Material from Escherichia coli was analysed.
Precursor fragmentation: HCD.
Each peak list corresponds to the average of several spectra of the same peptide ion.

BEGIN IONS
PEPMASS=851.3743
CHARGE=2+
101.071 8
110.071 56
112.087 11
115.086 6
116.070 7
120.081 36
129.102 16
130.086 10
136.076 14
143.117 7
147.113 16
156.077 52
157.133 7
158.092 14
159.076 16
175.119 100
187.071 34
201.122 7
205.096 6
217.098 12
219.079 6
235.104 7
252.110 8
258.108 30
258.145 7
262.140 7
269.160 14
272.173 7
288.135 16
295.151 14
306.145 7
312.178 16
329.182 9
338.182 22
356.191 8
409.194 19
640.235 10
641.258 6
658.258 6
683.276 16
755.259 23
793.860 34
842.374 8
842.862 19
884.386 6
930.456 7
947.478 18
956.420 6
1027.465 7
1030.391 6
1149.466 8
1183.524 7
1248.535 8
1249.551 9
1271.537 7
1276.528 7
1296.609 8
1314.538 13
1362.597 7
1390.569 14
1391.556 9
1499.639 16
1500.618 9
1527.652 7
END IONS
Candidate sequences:
1. DAALSC[+57.0215]DQFFVNHR + a sodium ion in place of a proton (+21.982 Da) (site open) | probable
Protein's organism: Escherichia coli
Fragment annotation: 175.119 (y1+), 312.178 (y2+), 947.478 (y7+), 640.235 (b6+), 755.259 (b7+), 1030.391 (b9+), 1276.528 (b11+), 1390.569 (b12+), 158.092 (y1-NH3+), 295.151 (y2-NH3+), 409.194 (y3-NH3+), 930.456 (y7-NH3+), 1248.535 (a11+), 842.374 (parent-H2O++), 842.862 (parent-NH3++), 101.071 (immonium Q), 110.071 (immonium H), 112.087 (immonium R-NH3), 120.081 (immonium F), 1249.551 (a11+ M+1), 1391.556 (b12+ M+1)